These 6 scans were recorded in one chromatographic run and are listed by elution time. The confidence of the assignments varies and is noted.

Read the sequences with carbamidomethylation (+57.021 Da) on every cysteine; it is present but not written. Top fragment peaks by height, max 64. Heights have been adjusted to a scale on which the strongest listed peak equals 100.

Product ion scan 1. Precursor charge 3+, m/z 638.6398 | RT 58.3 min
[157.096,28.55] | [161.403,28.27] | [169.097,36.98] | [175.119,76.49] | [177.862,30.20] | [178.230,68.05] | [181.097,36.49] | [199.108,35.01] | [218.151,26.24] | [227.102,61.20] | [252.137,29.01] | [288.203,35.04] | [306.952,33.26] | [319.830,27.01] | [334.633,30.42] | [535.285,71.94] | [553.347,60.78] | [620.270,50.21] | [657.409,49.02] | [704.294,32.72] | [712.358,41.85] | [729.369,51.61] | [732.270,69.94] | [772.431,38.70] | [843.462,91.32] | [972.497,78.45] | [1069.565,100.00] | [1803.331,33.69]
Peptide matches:
1. SSS[Phospho]HGPVLPEADQQILR 35%
2. SS[Phospho]SHGPVLPEADQQILR 35%
3. S[Phospho]SSHGPVLPEADQQILR 25%
Same sequence; the site is what is uncertain.
Source protein: Autophagy-related protein 2 homolog B (Atg2b, Q80XK6) | Species: Mus musculus
Peak labels (first sequence):
[157.096,28.55] ? | [161.403,28.27] ? | [169.097,36.98] ? | [175.119,76.49] y1 | [177.862,30.20] ? | [178.230,68.05] ? | [181.097,36.49] ? | [199.108,35.01] internal PE-CO | [218.151,26.24] ? | [227.102,61.20] internal PE | [252.137,29.01] ? | [288.203,35.04] y2 | [306.952,33.26] ? | [319.830,27.01] ? | [334.633,30.42] ? | [535.285,71.94] y9^2+ | [553.347,60.78] ? | [620.270,50.21] ? | [657.409,49.02] y5 | [704.294,32.72] ? | [712.358,41.85] ? | [729.369,51.61] ? | [732.270,69.94] b7 | [772.431,38.70] y6 | [843.462,91.32] y7 | [972.497,78.45] ? | [1069.565,100.00] y9 | [1803.331,33.69] ?

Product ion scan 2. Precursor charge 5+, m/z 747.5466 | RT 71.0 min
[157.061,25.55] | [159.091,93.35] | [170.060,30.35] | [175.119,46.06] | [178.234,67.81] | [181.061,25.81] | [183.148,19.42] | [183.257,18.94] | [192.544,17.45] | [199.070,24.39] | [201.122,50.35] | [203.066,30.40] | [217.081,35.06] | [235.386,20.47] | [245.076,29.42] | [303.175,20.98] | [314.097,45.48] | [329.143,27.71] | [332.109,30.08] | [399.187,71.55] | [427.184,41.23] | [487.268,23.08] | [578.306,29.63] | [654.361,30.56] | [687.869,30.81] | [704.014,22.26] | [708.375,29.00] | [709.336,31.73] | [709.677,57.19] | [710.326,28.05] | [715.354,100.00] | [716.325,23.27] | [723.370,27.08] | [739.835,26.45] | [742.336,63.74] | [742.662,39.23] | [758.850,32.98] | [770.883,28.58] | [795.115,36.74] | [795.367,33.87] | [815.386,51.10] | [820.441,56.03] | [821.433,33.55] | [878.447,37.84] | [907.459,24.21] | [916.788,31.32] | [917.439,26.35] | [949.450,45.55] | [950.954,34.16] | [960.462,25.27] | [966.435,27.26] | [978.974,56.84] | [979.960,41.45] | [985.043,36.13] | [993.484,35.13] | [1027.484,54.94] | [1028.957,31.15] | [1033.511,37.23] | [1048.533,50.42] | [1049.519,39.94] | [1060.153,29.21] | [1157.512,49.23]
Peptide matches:
1. ESDILSDEDEDFHHPLKQGS[Phospho]PTKDIEIQFQR 50%
2. ESDILS[Phospho]DEDEDFHHPLKQGSPTKDIEIQFQR 40%
Same sequence; the site is what is uncertain.
Source protein: Rho guanine nucleotide exchange factor TIAM2 (Tiam2, Q6ZPF3) | Species: Mus musculus
Peak labels (first sequence):
[157.061,25.55] ? | [159.091,93.35] ? | [170.060,30.35] ? | [175.119,46.06] y1 | [178.234,67.81] ? | [181.061,25.81] ? | [183.148,19.42] ? | [183.257,18.94] ? | [192.544,17.45] ? | [199.070,24.39] b2-H2O | [201.122,50.35] ? | [203.066,30.40] ? | [217.081,35.06] b2 | [235.386,20.47] ? | [245.076,29.42] ? | [303.175,20.98] y2 | [314.097,45.48] b3-H2O | [329.143,27.71] ? | [332.109,30.08] b3 | [399.187,71.55] ? | [427.184,41.23] b4-H2O | [487.268,23.08] ? | [578.306,29.63] y4 | [654.361,30.56] ? | [687.869,30.81] y11^2+ | [704.014,22.26] ? | [708.375,29.00] ? | [709.336,31.73] ? | [709.677,57.19] ? | [710.326,28.05] ? | [715.354,100.00] ? | [716.325,23.27] ? | [723.370,27.08] ? | [739.835,26.45] ? | [742.336,63.74] b7-H2O | [742.662,39.23] ? | [758.850,32.98] ? | [770.883,28.58] ? | [795.115,36.74] ? | [795.367,33.87] ? | [815.386,51.10] ? | [820.441,56.03] y6 | [821.433,33.55] ? | [878.447,37.84] ? | [907.459,24.21] ? | [916.788,31.32] ? | [917.439,26.35] ? | [949.450,45.55] ? | [950.954,34.16] ? | [960.462,25.27] ? | [966.435,27.26] ? | [978.974,56.84] ? | [979.960,41.45] ? | [985.043,36.13] ? | [993.484,35.13] ? | [1027.484,54.94] ? | [1028.957,31.15] ? | [1033.511,37.23] ? | [1048.533,50.42] y8 | [1049.519,39.94] ? | [1060.153,29.21] ? | [1157.512,49.23] ?

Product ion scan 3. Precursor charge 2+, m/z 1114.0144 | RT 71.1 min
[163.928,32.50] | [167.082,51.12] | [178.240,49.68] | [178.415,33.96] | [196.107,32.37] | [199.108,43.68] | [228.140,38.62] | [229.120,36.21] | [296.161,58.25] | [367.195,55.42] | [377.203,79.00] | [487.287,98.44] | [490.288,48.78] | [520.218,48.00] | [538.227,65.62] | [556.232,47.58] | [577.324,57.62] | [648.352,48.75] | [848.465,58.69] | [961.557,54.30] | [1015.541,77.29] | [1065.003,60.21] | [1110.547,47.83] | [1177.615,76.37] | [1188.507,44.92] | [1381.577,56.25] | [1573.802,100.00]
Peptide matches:
1. GSPTGSS[Phospho]PNNASELSLASLTEK 45%
2. GS[Phospho]PTGSSPNNASELSLASLTEK 25%
3. GSPTGS[Phospho]SPNNASELSLASLTEK 10%
4. GSPT[Phospho]GSSPNNASELSLASLTEK 5%
Same sequence; the site is what is uncertain.
Source protein: Cytospin-B (Specc1, Q5SXY1) | Species: Mus musculus
Peak labels (first sequence):
[163.928,32.50] ? | [167.082,51.12] ? | [178.240,49.68] ? | [178.415,33.96] ? | [196.107,32.37] ? | [199.108,43.68] internal PT | [228.140,38.62] ? | [229.120,36.21] ? | [296.161,58.25] ? | [367.195,55.42] ? | [377.203,79.00] y3 | [487.287,98.44] ? | [490.288,48.78] y4 | [520.218,48.00] ? | [538.227,65.62] ? | [556.232,47.58] b7-H3PO4 | [577.324,57.62] y5 | [648.352,48.75] y6 | [848.465,58.69] y8 | [961.557,54.30] y9 | [1015.541,77.29] ? | [1065.003,60.21] prec-H3PO4^2+ | [1110.547,47.83] ? | [1177.615,76.37] y11 | [1188.507,44.92] ? | [1381.577,56.25] ? | [1573.802,100.00] y15

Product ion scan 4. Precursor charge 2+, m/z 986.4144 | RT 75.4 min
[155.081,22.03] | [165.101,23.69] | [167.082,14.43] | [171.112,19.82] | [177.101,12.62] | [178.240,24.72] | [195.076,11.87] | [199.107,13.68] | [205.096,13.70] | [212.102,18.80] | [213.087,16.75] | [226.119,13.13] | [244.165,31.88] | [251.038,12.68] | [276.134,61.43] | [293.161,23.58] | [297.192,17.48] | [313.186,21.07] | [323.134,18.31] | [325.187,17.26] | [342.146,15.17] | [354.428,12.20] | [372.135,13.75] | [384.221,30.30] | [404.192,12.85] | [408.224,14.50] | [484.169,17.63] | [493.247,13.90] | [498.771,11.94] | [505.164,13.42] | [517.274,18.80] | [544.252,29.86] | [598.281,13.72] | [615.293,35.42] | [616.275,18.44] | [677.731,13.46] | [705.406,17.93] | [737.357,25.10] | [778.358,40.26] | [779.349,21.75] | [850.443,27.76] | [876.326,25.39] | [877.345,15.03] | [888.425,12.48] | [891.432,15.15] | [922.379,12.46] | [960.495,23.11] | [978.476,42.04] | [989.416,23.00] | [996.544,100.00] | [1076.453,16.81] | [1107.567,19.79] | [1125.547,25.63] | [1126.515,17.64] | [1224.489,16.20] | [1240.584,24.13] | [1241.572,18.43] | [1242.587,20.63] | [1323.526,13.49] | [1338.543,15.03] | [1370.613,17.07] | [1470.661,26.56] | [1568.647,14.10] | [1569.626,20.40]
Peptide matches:
1. AGFQTEDFSLYACAS[Phospho]PK 99%
Cleavages seen: 8 of 16 | Source protein: Serine/threonine-protein kinase B-raf (Braf, P28028) | Species: Mus musculus
Peak labels:
[155.081,22.03] ? | [165.101,23.69] ? | [167.082,14.43] ? | [171.112,19.82] ? | [177.101,12.62] ? | [178.240,24.72] ? | [195.076,11.87] ? | [199.107,13.68] ? | [205.096,13.70] ? | [212.102,18.80] ? | [213.087,16.75] ? | [226.119,13.13] ? | [244.165,31.88] y2 | [251.038,12.68] ? | [276.134,61.43] b3 | [293.161,23.58] ? | [297.192,17.48] ? | [313.186,21.07] y3-H3PO4 | [323.134,18.31] ? | [325.187,17.26] ? | [342.146,15.17] ? | [354.428,12.20] ? | [372.135,13.75] ? | [384.221,30.30] y4-H3PO4 | [404.192,12.85] b4 | [408.224,14.50] ? | [484.169,17.63] ? | [493.247,13.90] ? | [498.771,11.94] ? | [505.164,13.42] ? | [517.274,18.80] ? | [544.252,29.86] y5-H3PO4 | [598.281,13.72] ? | [615.293,35.42] y6-H3PO4 | [616.275,18.44] b6-H2O | [677.731,13.46] ? | [705.406,17.93] ? | [737.357,25.10] ? | [778.358,40.26] y7-H3PO4 | [779.349,21.75] ? | [850.443,27.76] ? | [876.326,25.39] y7 | [877.345,15.03] ? | [888.425,12.48] ? | [891.432,15.15] y8-H3PO4 | [922.379,12.46] y15^2+ | [960.495,23.11] ? | [978.476,42.04] y9-H3PO4 | [989.416,23.00] y8 | [996.544,100.00] ? | [1076.453,16.81] y9 | [1107.567,19.79] ? | [1125.547,25.63] y10-H3PO4 | [1126.515,17.64] ? | [1224.489,16.20] ? | [1240.584,24.13] ? | [1241.572,18.43] ? | [1242.587,20.63] ? | [1323.526,13.49] ? | [1338.543,15.03] y11 | [1370.613,17.07] ? | [1470.661,26.56] y13-H3PO4 | [1568.647,14.10] ? | [1569.626,20.40] ?

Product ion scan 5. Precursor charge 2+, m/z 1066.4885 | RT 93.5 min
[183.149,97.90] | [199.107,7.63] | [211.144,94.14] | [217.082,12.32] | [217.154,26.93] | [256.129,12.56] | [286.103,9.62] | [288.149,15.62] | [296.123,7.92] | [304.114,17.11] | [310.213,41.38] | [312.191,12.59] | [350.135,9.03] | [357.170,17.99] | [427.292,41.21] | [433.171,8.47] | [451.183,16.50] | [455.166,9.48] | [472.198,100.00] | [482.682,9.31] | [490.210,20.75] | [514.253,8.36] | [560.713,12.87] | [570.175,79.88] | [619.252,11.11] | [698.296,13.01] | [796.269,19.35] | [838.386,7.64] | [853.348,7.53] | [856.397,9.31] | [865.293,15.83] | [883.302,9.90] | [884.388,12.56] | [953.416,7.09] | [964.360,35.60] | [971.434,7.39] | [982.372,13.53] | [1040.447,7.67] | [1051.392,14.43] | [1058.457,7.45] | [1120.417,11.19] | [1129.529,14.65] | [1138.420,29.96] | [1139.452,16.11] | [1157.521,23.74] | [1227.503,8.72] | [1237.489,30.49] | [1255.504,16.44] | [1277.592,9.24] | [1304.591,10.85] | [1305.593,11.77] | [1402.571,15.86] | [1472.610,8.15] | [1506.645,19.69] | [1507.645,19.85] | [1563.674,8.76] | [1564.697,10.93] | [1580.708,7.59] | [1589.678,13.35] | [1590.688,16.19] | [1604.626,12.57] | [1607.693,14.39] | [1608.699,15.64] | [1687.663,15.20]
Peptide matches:
1. RMS[Phospho]DPESVSSVFSDTPIVV 99%
Cleavages seen: 10 of 18 | Source protein: Amphoterin-induced protein 1 (Amigo1, Q80ZD8) | Species: Mus musculus
Peak labels:
[183.149,97.90] internal PI-CO | [199.107,7.63] internal TP | [211.144,94.14] internal PI | [217.082,12.32] internal ES | [217.154,26.93] y2 | [256.129,12.56] ? | [286.103,9.62] internal SDT-H2O | [288.149,15.62] b2 | [296.123,7.92] ? | [304.114,17.11] internal SDT | [310.213,41.38] internal PIV | [312.191,12.59] internal TPI | [350.135,9.03] internal FSD | [357.170,17.99] b3-H3PO4 | [427.292,41.21] y4 | [433.171,8.47] ? | [451.183,16.50] internal FSDT | [455.166,9.48] ? | [472.198,100.00] b4-H3PO4 | [482.682,9.31] ? | [490.210,20.75] ? | [514.253,8.36] ? | [560.713,12.87] ? | [570.175,79.88] b4 | [619.252,11.11] b11-H2O^2+ | [698.296,13.01] b6-H3PO4 | [796.269,19.35] b6 | [838.386,7.64] ? | [853.348,7.53] b15^2+ | [856.397,9.31] ? | [865.293,15.83] b7-H2O | [883.302,9.90] b7 | [884.388,12.56] b8-H3PO4 | [953.416,7.09] ? | [964.360,35.60] b8-H2O | [971.434,7.39] b9-H3PO4 | [982.372,13.53] b8 | [1040.447,7.67] ? | [1051.392,14.43] b9-H2O | [1058.457,7.45] b10-H3PO4 | [1120.417,11.19] ? | [1129.529,14.65] ? | [1138.420,29.96] b10-H2O | [1139.452,16.11] ? | [1157.521,23.74] b11-H3PO4 | [1227.503,8.72] a11 | [1237.489,30.49] b11-H2O | [1255.504,16.44] b11 | [1277.592,9.24] ? | [1304.591,10.85] b12-H3PO4 | [1305.593,11.77] b12-H3PO4 isotope | [1402.571,15.86] b12 | [1472.610,8.15] ? | [1506.645,19.69] b14-H3PO4 | [1507.645,19.85] b14-H3PO4 isotope | [1563.674,8.76] ? | [1564.697,10.93] ? | [1580.708,7.59] ? | [1589.678,13.35] ? | [1590.688,16.19] ? | [1604.626,12.57] b14 | [1607.693,14.39] b15-H3PO4 | [1608.699,15.64] b15-H3PO4 isotope | [1687.663,15.20] b15-H2O

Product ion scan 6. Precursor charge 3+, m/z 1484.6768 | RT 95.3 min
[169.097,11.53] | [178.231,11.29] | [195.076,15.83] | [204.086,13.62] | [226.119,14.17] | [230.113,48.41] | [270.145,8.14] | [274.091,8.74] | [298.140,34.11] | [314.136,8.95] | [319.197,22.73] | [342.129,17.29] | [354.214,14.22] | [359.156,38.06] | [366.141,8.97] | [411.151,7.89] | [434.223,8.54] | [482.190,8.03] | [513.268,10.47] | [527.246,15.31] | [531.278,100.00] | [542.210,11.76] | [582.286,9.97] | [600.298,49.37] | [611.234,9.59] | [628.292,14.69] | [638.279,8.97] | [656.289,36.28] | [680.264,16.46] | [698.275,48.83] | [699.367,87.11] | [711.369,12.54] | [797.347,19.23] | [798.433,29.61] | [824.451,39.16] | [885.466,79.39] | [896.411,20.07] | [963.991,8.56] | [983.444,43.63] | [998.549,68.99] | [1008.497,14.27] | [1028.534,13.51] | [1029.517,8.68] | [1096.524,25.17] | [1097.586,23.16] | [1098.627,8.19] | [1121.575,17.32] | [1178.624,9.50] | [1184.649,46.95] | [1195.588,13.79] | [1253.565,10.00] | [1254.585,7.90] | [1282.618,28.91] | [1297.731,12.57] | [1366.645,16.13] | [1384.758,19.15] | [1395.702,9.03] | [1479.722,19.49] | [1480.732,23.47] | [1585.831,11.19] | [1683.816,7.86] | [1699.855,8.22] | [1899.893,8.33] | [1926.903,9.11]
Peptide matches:
1. TQEPAEPQKDELLGFTDQSFS[Phospho]PEDAESLSVLSVVS[Phospho]PDTAK 80%
2. TQEPAEPQKDELLGFTDQS[Phospho]FSPEDAESLSVLSVVS[Phospho]PDTAK 20%
Same sequence; the site is what is uncertain.
Source protein: Microtubule-associated protein 1A (Map1a, Q9QYR6) | Species: Mus musculus
Peak labels (first sequence):
[169.097,11.53] internal PA | [178.231,11.29] ? | [195.076,15.83] ? | [204.086,13.62] ? | [226.119,14.17] internal PQ | [230.113,48.41] b2 | [270.145,8.14] ? | [274.091,8.74] ? | [298.140,34.11] internal EPA | [314.136,8.95] internal PDT | [319.197,22.73] y3 | [342.129,17.29] b3-NH3 | [354.214,14.22] internal PQK | [359.156,38.06] b3 | [366.141,8.97] internal VVS[Phospho] | [411.151,7.89] ? | [434.223,8.54] y4 | [482.190,8.03] ? | [513.268,10.47] y5-H2O | [527.246,15.31] b5 | [531.278,100.00] y5 | [542.210,11.76] internal PEDAE | [582.286,9.97] ? | [600.298,49.37] y6-H3PO4 | [611.234,9.59] ? | [628.292,14.69] a6 | [638.279,8.97] b6-H2O | [656.289,36.28] b6 | [680.264,16.46] y6-H2O | [698.275,48.83] y6 | [699.367,87.11] y7-H3PO4 | [711.369,12.54] internal PQKDEL | [797.347,19.23] y7 | [798.433,29.61] y8-H3PO4 | [824.451,39.16] ? | [885.466,79.39] y9-H3PO4 | [896.411,20.07] y8 | [963.991,8.56] ? | [983.444,43.63] y9 | [998.549,68.99] y10-H3PO4 | [1008.497,14.27] ? | [1028.534,13.51] ? | [1029.517,8.68] ? | [1096.524,25.17] y10 | [1097.586,23.16] ? | [1098.627,8.19] ? | [1121.575,17.32] ? | [1178.624,9.50] ? | [1184.649,46.95] y12-H3PO4 | [1195.588,13.79] y11 | [1253.565,10.00] b11 | [1254.585,7.90] ? | [1282.618,28.91] y12 | [1297.731,12.57] y13-H3PO4 | [1366.645,16.13] b12 | [1384.758,19.15] y14-H3PO4 | [1395.702,9.03] y13 | [1479.722,19.49] b13 | [1480.732,23.47] b13 isotope | [1585.831,11.19] ? | [1683.816,7.86] b15 | [1699.855,8.22] ? | [1899.893,8.33] b17 | [1926.903,9.11] y18

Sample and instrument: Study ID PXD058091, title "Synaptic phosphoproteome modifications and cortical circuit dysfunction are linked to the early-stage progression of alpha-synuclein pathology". Organism: Mus musculus. Sample conditions: strain: C57; material: sensorimotor cortex homogenate; treatment: alpha-synuclein preformed fibrils; time: 3 months post-injection; extract: phosphopeptide enrichment (PolyMAC). The digest was prepared with trypsin. Run on Orbitrap Fusion Lumos, fragmented with HCD.